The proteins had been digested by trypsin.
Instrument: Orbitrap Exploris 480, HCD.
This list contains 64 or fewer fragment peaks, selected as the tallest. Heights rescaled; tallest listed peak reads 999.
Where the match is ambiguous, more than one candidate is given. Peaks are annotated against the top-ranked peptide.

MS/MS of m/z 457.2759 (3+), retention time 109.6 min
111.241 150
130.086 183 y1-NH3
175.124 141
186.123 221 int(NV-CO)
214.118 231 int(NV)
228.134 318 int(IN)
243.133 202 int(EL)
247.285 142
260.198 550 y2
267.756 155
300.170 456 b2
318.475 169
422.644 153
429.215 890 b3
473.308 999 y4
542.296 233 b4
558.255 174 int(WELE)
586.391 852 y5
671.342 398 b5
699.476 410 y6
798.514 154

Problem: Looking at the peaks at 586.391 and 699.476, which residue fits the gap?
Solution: The interval measures 113.085 and matches leucine or isoleucine (L/I), residue mass 113.084.

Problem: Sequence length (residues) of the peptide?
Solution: Length: 11 residues.

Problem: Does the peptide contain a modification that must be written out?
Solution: None.

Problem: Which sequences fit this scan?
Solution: IWELELINVLK
Posterior probability: 0.99
Lower-ranked matches: none